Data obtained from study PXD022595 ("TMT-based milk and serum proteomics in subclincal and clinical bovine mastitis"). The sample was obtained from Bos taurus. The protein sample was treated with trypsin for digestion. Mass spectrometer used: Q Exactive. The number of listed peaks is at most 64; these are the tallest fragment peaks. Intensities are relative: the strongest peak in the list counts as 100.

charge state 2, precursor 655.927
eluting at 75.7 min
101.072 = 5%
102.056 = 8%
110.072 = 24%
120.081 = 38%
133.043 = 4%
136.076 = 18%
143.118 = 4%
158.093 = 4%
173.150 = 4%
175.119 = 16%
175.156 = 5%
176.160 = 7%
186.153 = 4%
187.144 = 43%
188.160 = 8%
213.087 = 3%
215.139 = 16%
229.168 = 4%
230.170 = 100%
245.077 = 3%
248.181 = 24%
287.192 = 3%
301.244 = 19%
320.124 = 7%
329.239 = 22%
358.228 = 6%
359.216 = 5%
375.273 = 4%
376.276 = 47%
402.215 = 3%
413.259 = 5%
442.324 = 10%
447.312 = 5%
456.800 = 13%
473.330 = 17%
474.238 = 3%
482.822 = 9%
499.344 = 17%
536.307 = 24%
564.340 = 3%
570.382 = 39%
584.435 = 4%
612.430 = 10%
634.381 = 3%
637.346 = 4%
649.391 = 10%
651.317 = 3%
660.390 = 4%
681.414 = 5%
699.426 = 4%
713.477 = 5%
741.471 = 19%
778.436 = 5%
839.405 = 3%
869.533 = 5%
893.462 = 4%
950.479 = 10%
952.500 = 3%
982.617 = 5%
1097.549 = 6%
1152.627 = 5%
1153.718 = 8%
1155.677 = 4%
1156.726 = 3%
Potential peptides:
#1 [TMT6plex]-VLGIEPPK[TMT6plex] (confidence 99%)
Chemical formula: C56[13C]8H109N11[15N]2O15; Calculated mass: 1309.8375 Da; Intensity explained: 46%; Bonds covered: 7 of 7; Protein: Complement C1s subcomponent (C1S, Q0VCX1); Location: 413-420; Neutral mass: 1309.839 Da; Order not shown by the fragments: none
Peak annotations:
376.28	y1
473.33	y2
570.38	y3
699.43	y4
869.53	y6
982.62	y7
329.24	b1
442.32	b2
499.34	b3
612.43	b4
741.47	b5
681.41	y4-H2O
301.24	a1
584.44	a4
713.48	a5
102.06	immonium E
230.17	intact tag